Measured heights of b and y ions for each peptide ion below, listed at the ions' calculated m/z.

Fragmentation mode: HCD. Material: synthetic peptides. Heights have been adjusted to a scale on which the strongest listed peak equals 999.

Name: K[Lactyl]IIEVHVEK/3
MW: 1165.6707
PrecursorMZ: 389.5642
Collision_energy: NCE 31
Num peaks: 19
147.113 999 y_1
256.645 202 y_4^2
276.155 211 y_2
306.179 161 y_5^2
314.207 203 b_2
370.701 25 y_6^2
375.224 241 y_3
396.734 75 b_6^2
427.243 266 y_7^2
427.292 71 b_3
446.269 4 b_7^2
483.785 71 y_8^2
512.283 188 y_4
556.334 44 b_4
611.351 254 y_5
655.403 19 b_5
740.394 272 y_6
792.461 6 b_6
853.478 89 y_7

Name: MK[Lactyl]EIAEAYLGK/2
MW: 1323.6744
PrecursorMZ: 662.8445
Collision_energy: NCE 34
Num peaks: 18
147.113 145 y_1
204.134 553 y_2
317.218 510 y_3
332.164 878 b_2
461.206 748 b_3
480.282 373 y_4
551.319 324 y_5
574.291 72 b_4
597.324 67 y_10^2
645.328 28 b_5
680.361 262 y_6
751.398 692 y_7
774.370 36 b_6
845.407 67 b_7
864.483 621 y_8
993.525 999 y_9
1008.471 34 b_8
1193.641 170 y_10

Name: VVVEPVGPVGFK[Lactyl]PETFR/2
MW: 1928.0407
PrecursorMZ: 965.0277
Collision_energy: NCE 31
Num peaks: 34
175.119 150 y_1
199.144 999 b_2
298.213 490 b_3
322.187 41 y_2
423.235 82 y_3
427.255 174 b_4
524.308 66 b_5
527.272 12 y_8^2
552.278 45 y_4
576.806 30 y_9^2
623.376 25 b_6
625.332 131 y_10^2
649.330 520 y_5
653.843 199 y_11^2
680.398 50 b_7
703.377 24 y_12^2
751.904 557 y_13^2
777.451 17 b_8
804.438 1 b_15^2
816.425 52 y_14^2
849.446 167 y_6
876.519 2 b_9
915.493 3 y_16^2
996.515 81 y_7
1053.536 494 y_8
1152.605 62 y_9
1249.658 452 y_10
1280.725 8 b_12
1306.679 603 y_11
1405.747 93 y_12
1502.800 630 y_13
1631.843 47 y_14
1730.911 23 y_15
1754.936 1 b_16

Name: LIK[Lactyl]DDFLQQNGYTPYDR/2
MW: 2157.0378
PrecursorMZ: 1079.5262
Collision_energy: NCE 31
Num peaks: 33
175.119 422 y_1
227.175 94 b_2
290.146 125 y_2
427.292 205 b_3
523.282 17 b_8^2
542.318 41 b_4
550.262 999 y_4
557.252 12 y_9^2
587.311 20 b_9^2
621.281 9 y_10^2
651.310 300 y_5
657.345 89 b_5
672.843 7 b_11^2
754.375 6 b_12^2
804.414 144 b_6
814.373 178 y_6
853.425 3 b_14^2
871.394 277 y_7
917.498 41 b_7
934.957 61 b_15^2
966.442 3 y_15^2
985.437 174 y_8
1045.556 36 b_8
1113.496 251 y_9
1173.615 17 b_9
1241.555 318 y_10
1287.658 39 b_10
1344.679 5 b_11
1354.639 85 y_11
1501.707 43 y_12
1608.790 11 b_13
1616.734 36 y_13
1731.761 88 y_14

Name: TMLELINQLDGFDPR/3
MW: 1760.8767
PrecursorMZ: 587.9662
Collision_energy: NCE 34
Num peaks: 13
175.119 133 y_1
233.095 235 b_2
272.172 999 y_2
346.180 149 b_3
475.222 170 b_4
588.306 159 b_5
591.289 94 y_5
701.390 28 b_6
706.315 163 y_6
819.400 62 y_7
943.492 37 b_8
947.458 15 y_8
1061.501 20 y_9

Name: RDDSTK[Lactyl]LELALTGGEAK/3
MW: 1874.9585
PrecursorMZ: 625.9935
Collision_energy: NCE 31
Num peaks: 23
147.113 525 y_1
218.150 191 y_2
387.162 286 b_3
388.183 290 b_6^2
404.214 180 y_4
444.725 384 b_7^2
461.235 482 y_5
474.194 68 b_4
509.246 521 b_8^2
562.283 639 y_6
565.788 19 b_9^2
575.242 273 b_5
657.849 53 b_11^2
675.367 999 y_7
746.404 905 y_8
775.358 981 b_6
859.488 336 y_9
888.442 310 b_7
988.531 797 y_10
1017.485 714 b_8
1101.615 168 y_11
1201.606 230 b_10
1658.823 50 b_15

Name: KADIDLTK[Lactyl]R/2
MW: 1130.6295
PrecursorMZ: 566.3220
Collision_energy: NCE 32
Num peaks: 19
175.119 302 y_1
200.139 219 b_2
272.142 10 b_5^2
295.187 4 y_4^2
315.166 280 b_3
375.235 79 y_2
409.243 5 y_6^2
428.250 104 b_4
466.756 2 y_7^2
476.283 173 y_3
543.277 132 b_5
589.367 420 y_4
656.361 29 b_6
704.394 626 y_5
757.409 42 b_7
817.478 419 y_6
932.505 886 y_7
957.525 25 b_8
1003.542 999 y_8

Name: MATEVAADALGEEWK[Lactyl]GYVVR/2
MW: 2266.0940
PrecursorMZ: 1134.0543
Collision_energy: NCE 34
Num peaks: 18
175.119 515 y_1
203.085 239 b_2
274.187 84 y_2
304.133 164 b_3
373.256 96 y_3
433.175 83 b_4
532.244 77 b_5
593.341 194 y_5
793.457 151 y_6
979.536 300 y_7
1108.579 313 y_8
1237.621 188 y_9
1294.643 999 y_10
1407.727 501 y_11
1478.764 523 y_12
1593.791 205 y_13
1664.828 310 y_14
1735.865 379 y_15

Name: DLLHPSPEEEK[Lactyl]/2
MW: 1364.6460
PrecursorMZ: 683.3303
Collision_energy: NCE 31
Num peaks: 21
110.071 999 Imm-H
219.134 8 y_1
229.118 354 b_2
288.661 8 b_5^2
342.202 29 b_3
348.177 139 y_2
352.161 6 y_5^2
444.203 24 y_7^2
477.219 60 y_3
479.261 261 b_4
512.733 209 y_8^2
569.275 16 y_9^2
625.817 34 y_10^2
663.346 53 b_6
703.314 189 y_5
790.346 124 y_6
887.399 669 y_7
1018.484 87 b_9
1024.458 84 y_8
1137.542 17 y_9
1250.626 13 y_10

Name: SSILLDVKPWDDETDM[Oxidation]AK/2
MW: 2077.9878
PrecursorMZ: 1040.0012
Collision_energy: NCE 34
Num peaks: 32
147.113 133 y_1
175.071 62 b_2
218.150 114 y_2
288.155 961 b_3
365.185 170 y_3
401.239 687 b_4
480.212 60 y_4
514.324 169 b_5
581.260 109 y_5
612.248 79 y_10^2
629.350 229 b_6
676.295 70 y_11^2
710.303 117 y_6
728.419 74 b_7
783.343 15 y_13^2
825.329 156 y_7
839.885 16 y_14^2
896.427 20 y_15^2
940.356 83 y_8
952.969 42 y_16^2
953.567 27 b_9
966.948 36 b_17^2
1126.436 88 y_9
1223.489 999 y_10
1254.673 29 b_11
1351.583 236 y_11
1369.700 31 b_12
1450.652 118 y_12
1498.742 17 b_13
1565.679 124 y_13
1678.763 72 y_14
1714.817 28 b_15

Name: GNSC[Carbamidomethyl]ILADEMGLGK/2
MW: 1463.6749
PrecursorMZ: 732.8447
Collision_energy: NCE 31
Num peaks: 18
147.113 319 y_1
172.072 208 b_2
204.134 205 y_2
259.104 394 b_3
317.218 167 y_3
374.240 269 y_4
419.134 248 b_4
505.280 190 y_5
532.218 29 b_5
634.323 151 y_6
645.302 10 b_6
647.312 24 y_12^2
749.350 275 y_7
820.387 720 y_8
933.471 999 y_9
1046.555 196 y_10
1206.586 116 y_11
1293.618 23 y_12

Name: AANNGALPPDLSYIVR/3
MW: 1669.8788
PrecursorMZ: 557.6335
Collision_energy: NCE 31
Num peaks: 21
143.081 229 b_2
175.119 737 y_1
274.187 126 y_2
275.671 75 y_4^2
319.187 178 y_5^2
371.167 27 b_4
387.271 422 y_3
428.189 127 b_5
481.769 135 y_8^2
499.226 112 b_6
530.295 999 y_9^2
550.335 716 y_4
612.310 241 b_7
637.367 440 y_5
750.451 348 y_6
865.478 321 y_7
962.531 786 y_8
1034.526 22 b_11
1059.583 261 y_9
1121.559 67 b_12
1172.667 31 y_10